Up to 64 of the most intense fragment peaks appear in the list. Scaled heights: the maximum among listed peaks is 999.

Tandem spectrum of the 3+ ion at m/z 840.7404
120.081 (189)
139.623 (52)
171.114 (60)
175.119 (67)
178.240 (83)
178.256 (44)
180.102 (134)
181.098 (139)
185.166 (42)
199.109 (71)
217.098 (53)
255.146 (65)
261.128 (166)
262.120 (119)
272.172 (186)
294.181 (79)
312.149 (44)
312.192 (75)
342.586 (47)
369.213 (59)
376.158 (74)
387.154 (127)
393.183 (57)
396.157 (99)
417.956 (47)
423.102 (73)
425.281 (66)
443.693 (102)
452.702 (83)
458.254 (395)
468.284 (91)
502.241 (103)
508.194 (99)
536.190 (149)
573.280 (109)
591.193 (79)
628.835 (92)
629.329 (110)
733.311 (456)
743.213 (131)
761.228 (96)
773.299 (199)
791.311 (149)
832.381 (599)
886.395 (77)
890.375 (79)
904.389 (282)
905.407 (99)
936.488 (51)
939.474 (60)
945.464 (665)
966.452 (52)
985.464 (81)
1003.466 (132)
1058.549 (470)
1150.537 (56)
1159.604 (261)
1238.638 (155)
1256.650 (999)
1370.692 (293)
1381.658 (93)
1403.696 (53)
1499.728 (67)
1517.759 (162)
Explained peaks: 175.119 (y1); 272.172 (y2); 458.254 (y3); 573.280 (y4); 733.311 (y5); 832.381 (y6); 945.464 (y7); 1058.549 (y8); 1159.604 (y9); 1256.650 (y10); 628.835 (y10²⁺); 1370.692 (y11); 1517.759 (y12); 261.128 (b2); 376.158 (b3); 536.190 (b4); 791.311 (b7); 904.389 (b8); 1003.466 (b9); 1150.537 (b10); 255.146 (y2-NH3); 1238.638 (y10-H2O); 773.299 (b7-H2O); 886.395 (b8-H2O); 985.464 (b9-H2O); 508.194 (a4); 171.114 (int(PT-CO)); 181.098 (int(PT-H2O)); 199.109 (int(PT)); 262.120 (int(FN)); 294.181 (int(PTI-H2O)); 312.192 (int(PTI)); 369.213 (int(PASL)); 423.102 (int(M[Oxidation]DC[Carbamidomethyl])); 425.281 (int(PTIL)); 468.284 (int(PASLV)); 120.081 (imm(F))
Candidate sequences: {"IM[Oxidation]DC[Carbamidomethyl]PASLVFNPTILVC[Carbamidomethyl]DWPR": 0.99}
Mods: oxidation on M2, carbamidomethylation on C4 and carbamidomethylation on C17; Formula: C112H174N28O32S3; Calculated monoisotopic mass: 2519.2011 Da; Intensity explained: 78%; Bonds covered: 17 of 20; Species: Caenorhabditis elegans; Measured neutral mass: 2519.199 Da; Order taken from the database: I1-M2, P5-S7

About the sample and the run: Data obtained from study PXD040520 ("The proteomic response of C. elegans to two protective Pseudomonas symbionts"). The specimen is from Caenorhabditis elegans. About 1,500 worms per replicate were lysed with SDS/guanidinium buffer, sonicated with glass beads, reduced, alkylated and digested by SP3. Label-free DDA HCD nanoLC-MS/MS used a 2 h gradient on a 50 cm C18 column with an Orbitrap Fusion Lumos. The sample: material: whole body; genotype: wild type; treatment: Escherichia coli OP50 (control); time: 12 h post L4 (young adult); medium: peptone-free medium plates. The peptides come from proteins digested with trypsin. Peptides were fragmented with HCD and the spectra were recorded on Orbitrap Fusion Lumos.